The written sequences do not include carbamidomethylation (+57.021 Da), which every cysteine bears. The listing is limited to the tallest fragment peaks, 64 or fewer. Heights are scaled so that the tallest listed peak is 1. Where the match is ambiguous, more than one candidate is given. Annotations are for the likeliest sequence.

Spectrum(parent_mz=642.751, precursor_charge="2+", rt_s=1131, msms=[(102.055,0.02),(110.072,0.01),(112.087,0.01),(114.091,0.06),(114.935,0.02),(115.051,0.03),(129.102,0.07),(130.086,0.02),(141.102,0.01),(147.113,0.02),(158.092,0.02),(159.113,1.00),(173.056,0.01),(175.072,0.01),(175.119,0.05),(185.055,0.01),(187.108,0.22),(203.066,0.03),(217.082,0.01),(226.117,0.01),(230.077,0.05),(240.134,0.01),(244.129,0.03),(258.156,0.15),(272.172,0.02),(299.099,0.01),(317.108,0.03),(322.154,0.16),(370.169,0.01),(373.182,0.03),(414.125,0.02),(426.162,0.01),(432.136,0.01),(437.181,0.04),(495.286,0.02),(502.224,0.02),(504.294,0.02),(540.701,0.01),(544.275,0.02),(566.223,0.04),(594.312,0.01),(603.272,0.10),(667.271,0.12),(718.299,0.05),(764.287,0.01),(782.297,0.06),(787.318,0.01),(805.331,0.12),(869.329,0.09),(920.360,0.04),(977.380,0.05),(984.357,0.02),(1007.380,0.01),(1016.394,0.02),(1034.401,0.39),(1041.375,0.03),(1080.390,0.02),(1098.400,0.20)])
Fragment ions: 175.119 [y1]; 322.154 [y2]; 437.181 [y3]; 566.223 [y4]; 667.271 [y5]; 782.297 [y6]; 869.329 [y7]; 984.357 [y8]; 1041.375 [y9]; 1098.400 [y10]; 187.108 [b2]; 244.129 [b3]; 158.092 [y1-NH3]; 258.156 [y2-CH4SO]; 373.182 [y3-CH4SO]; 502.224 [y4-CH4SO]; 603.272 [y5-CH4SO]; 718.299 [y6-CH4SO]; 764.287 [y6-H2O]; 805.331 [y7-CH4SO]; 426.162 [y7-H2O++]; 920.360 [y8-CH4SO]; 977.380 [y9-CH4SO]; 1034.401 [y10-CH4SO]; 1080.390 [y10-H2O]; 540.701 [y10-H2O++]; 226.117 [b3-H2O]; 159.113 [a2]; 115.051 [internal-GG]; 173.056 [internal-GD]; 175.072 [internal-DS-CO]; 185.055 [internal-DS-H2O]; 203.066 [internal-DS]; 217.082 [internal-DT]; 230.077 [internal-GGD]; 317.108 [internal-GGDS]; 102.055 [E immonium]; 112.087 [R-NH3 immonium]
First choice: SVGGDSDTEDM[Oxidation]R
Estimated probability: 99%
Chemical formula: C47H77N15O25S | Matched intensity: 89% | Cleavages seen: 10 of 11 | Measured neutral mass: 1283.487 Da

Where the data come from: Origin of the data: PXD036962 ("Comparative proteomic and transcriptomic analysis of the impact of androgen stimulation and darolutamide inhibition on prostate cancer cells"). In terms of species, the sample is from Homo sapiens. Androgen-sensitive VCaP prostate cancer cells were stimulated with the synthetic androgen R1881 and treated with the AR antagonist darolutamide, and profiled by label-free proteomics at two time points. The study compares protein responses with transcript responses to androgen stimulation and AR inhibition. VCaP cells lysed in 5% SDS, trypsin digestion (S-trap), high-pH reverse phase fractionation into 6 fractions, 2 h nanoLC-MS/MS on Q Exactive Plus, label-free quantification with MaxQuant. The sample: strain: VCaP; material: prostate cancer cell line. The peptides result from digestion with trypsin. Instrument used: Q Exactive Plus. Fragmentation used: HCD.